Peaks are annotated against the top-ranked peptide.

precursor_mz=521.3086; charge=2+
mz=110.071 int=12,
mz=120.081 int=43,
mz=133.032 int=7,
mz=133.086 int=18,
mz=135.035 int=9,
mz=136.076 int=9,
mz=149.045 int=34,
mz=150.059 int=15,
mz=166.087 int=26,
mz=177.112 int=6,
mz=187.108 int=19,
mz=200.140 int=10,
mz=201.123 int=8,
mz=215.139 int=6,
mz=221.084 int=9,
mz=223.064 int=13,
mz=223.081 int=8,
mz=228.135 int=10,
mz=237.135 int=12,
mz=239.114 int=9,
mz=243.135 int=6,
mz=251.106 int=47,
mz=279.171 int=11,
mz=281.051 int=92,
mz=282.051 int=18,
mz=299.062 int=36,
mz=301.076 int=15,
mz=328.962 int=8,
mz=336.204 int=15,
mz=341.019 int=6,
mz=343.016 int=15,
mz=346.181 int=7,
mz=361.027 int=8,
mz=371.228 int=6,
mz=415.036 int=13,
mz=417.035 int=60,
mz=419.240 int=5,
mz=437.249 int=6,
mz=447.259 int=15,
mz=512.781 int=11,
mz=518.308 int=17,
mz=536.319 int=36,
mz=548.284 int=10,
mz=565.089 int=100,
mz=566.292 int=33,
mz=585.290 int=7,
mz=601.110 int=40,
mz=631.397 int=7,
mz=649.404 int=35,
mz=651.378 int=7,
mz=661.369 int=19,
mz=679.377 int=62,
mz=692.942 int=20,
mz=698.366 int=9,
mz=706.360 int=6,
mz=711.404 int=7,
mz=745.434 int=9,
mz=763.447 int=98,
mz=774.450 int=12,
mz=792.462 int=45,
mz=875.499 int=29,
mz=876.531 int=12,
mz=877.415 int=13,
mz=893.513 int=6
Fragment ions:
  166.087 y1
  279.171 y2
  237.135 b2
  336.204 b3
  437.249 b4
  536.319 b5
  649.404 b6
  763.447 b7
  876.531 b8
  419.240 b4-H2O
  518.308 b5-H2O
  631.397 b6-H2O
  745.434 b7-H2O
  110.071 H immonium
  120.081 F immonium
Hits:
#1 VHVTVINLF: 99%
PTMs: none
Calculated monoisotopic mass: 1040.6019 Da
Explained intensity: 26%
Cleavages seen: 7 of 8
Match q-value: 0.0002
Protein: Nonsense-mediated mRNA decay factor SMG7 (SMG7, Q92540)
Taxon: Homo sapiens
Precursor neutral mass: 1040.603 Da

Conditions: The sample is from Homo sapiens. Recorded for this sample: material: primary tumor tissue (colon); clinical group: colorectal adenocarcinoma; extract: HLA class I peptides (W6/32 immunoprecipitation). Digestion enzyme: none used. Acquisition instrument: Orbitrap Ascend.